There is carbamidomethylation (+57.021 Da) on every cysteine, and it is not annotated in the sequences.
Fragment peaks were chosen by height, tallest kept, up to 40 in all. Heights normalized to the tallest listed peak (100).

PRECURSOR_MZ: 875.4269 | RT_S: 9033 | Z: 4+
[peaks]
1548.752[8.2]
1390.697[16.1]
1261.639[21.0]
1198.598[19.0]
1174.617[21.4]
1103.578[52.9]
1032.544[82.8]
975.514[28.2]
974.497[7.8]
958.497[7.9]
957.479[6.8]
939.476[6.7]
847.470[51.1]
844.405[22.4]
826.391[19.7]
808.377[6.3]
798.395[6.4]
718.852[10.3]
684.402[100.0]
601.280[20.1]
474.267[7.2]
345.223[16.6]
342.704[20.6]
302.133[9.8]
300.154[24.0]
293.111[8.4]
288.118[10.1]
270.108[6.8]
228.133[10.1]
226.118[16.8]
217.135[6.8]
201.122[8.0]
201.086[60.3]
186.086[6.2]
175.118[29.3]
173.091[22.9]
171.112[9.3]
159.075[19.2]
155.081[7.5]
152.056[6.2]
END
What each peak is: {"159.075": "internal-GT", "171.112": "internal-VA", "173.091": "a2", "175.118": "y1", "186.086": "internal-GQ", "201.086": "b2", "201.122": "internal-LS", "270.108": "internal-EGT-H2O", "288.118": "internal-EGT", "293.111": "internal-YE", "300.154": "b3", "302.133": "internal-VSD", "342.704": "y6(2+)", "345.223": "y3", "474.267": "y4", "601.280": "b6", "684.402": "y6", "826.391": "b9-H2O", "844.405": "b9", "847.470": "y7", "939.476": "b10-H2O", "957.479": "b10", "958.497": "y8-NH3", "975.514": "y8", "1032.544": "y9", "1103.578": "y10", "1174.617": "y11", "1261.639": "y12", "1390.697": "y13", "1548.752": "y15"}
Candidate: AEVSDVATAIYEGTDAIMLSAESAAGQYPLEAVR 99%
PTMs: none
Error: -2.5 ppm
Matched intensity: 88%
Protein: Pyruvate kinase (pyk, Q5LMG3)
Taxon: Ruegeria pomeroyi
Measured neutral mass: 3497.678 Da

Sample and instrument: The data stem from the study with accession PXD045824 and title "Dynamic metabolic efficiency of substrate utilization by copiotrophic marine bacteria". The study covers Alteromonas macleodii and Ruegeria pomeroyi DSS-3. Sample details: strain: DSS-3; material: cells; medium: glucose + acetate. Enzymatic digestion was performed using trypsin. Spectra were acquired on Orbitrap Fusion.